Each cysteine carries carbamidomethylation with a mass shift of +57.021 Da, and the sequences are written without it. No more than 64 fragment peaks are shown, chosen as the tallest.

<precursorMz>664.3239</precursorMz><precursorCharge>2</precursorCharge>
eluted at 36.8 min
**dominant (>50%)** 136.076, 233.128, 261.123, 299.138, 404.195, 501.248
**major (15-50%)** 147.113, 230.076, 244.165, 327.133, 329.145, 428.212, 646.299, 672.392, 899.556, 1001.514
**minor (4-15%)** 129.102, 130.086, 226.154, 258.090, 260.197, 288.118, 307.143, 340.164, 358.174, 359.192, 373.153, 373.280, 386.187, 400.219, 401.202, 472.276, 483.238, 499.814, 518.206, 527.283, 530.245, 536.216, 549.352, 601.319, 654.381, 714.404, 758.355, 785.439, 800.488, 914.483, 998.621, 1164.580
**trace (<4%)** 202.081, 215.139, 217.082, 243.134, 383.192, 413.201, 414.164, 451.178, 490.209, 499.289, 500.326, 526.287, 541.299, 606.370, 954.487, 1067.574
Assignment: YYSEAIELDPK
Est. probability: 99%
Also possible: nothing close
PTMs: none
Calculated mass: 1326.6343 Da
Precursor mass error: -0.8 ppm
Explained intensity: 37%
Bond coverage: 10 of 10
From protein: Stress-induced-phosphoprotein 1 (PSYICH_LOCUS12212, A0A9P0D9B6)
Protein positions: 26-36
Organism: Psylliodes chrysocephalus
Residues whose order the peaks leave open: none
Ions assigned:
147.113,y1
244.165,y2
359.192,y3
472.276,y4
601.319,y5
714.404,y6
785.439,y7
914.483,y8
1001.514,y9
1164.580,y10
327.133,b2
414.164,b3
129.102,y1-H2O
130.086,y1-NH3
226.154,y2-H2O
299.138,a2
288.118,internal SEA
401.202,internal SEAI
136.076,immonium Y
Another precursor seems to contribute: DNVVVKPSDLIK/2 at m/z 663.88, with b2 230.076, y2 260.197, b3 329.145, y3 373.280, b4 428.212, b5 527.283, y6 672.392, y7 800.488, y8 899.556, b9 954.487, y9 998.621, b10 1067.574

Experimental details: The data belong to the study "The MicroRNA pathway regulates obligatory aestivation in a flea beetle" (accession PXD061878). The sample derives from Psylliodes chrysocephalus. The sample: material: whole body, adult females (pool of 4). The peptides come from proteins digested with trypsin. The peptide ions were fragmented by HCD; the mass spectrometer was Q Exactive.